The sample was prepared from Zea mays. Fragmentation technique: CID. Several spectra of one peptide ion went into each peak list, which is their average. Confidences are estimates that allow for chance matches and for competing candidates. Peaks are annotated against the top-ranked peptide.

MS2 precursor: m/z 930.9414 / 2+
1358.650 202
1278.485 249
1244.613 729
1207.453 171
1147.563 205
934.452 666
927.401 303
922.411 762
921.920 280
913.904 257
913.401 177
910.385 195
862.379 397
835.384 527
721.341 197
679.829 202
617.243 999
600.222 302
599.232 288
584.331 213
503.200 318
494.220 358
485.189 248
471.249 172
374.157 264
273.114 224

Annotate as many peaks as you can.
- 494.220: y4
- 721.341: y6 +QV
- 835.384: y7 +N
- 934.452: y8 +V
- 1147.563: y10 +NV
- 1244.613: y11 +P
- 1358.650: y12 +N
- 679.829: y12^2+
- 273.114: b3 +NSA
- 374.157: b4 +T
- 503.200: b5 +E
- 617.243: b6 +N
- 927.401: b9 +PNV
- 485.189: b5-18
- 599.232: b6-18
- 600.222: b6-17
- 921.920: prec-18^2+
- 922.411: prec-17^2+

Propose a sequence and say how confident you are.
NSATENPNVVNQVDTMK
Assignment confidence: near certain

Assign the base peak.
The peak at m/z 617.243 comes from b6, that is, the first 6 residues (NSATEN), charge 1+.

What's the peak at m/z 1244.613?
Ion: y11. m/z: 1244.613. Corresponds to the last 11 residues (PNVVNQVDTMK), charge 1+.